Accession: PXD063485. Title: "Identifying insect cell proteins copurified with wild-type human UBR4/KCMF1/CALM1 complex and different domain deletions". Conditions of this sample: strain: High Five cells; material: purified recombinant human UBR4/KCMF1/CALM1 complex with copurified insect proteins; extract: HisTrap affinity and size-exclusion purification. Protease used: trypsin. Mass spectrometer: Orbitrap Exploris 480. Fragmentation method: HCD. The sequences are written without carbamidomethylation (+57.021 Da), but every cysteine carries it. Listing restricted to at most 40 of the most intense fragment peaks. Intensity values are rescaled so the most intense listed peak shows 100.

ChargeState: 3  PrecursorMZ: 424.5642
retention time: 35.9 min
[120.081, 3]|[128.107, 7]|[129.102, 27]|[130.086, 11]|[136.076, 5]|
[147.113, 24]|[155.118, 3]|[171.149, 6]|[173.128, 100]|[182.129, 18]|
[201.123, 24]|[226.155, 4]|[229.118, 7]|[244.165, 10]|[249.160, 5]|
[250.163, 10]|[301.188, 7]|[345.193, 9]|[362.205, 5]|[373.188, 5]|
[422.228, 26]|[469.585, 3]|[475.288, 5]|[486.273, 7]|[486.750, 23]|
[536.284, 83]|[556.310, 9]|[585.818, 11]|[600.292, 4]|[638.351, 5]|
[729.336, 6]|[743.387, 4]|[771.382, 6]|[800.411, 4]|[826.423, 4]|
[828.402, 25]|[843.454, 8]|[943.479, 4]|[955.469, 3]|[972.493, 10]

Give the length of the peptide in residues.
12 residues long.

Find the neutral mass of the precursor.
Taking the proton mass 1.00728 off the m/z and then multiplying by 3 gives 1270.671 Da.

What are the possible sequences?
TVVEMRPSAGPK - almost certain, 99%

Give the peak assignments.
- a2, 173.128
- y10^2, 536.284
- y1-H2O, 129.102
- y8^2, 422.228
- y1, 147.113
- b2, 201.123
- y9^2, 486.750
- y1-NH3, 130.086
- y11^2, 585.818
- y2, 244.165
- y9, 972.493
- y6, 556.310
- y8, 843.454
- int(VE), 229.118
- y3, 301.188
- y8-NH3, 826.423
- y2-H2O, 226.155
- y9-NH3, 955.469

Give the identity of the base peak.
It is a2 at m/z 173.128: the first 2 residues (TV), charge 1+, minus CO.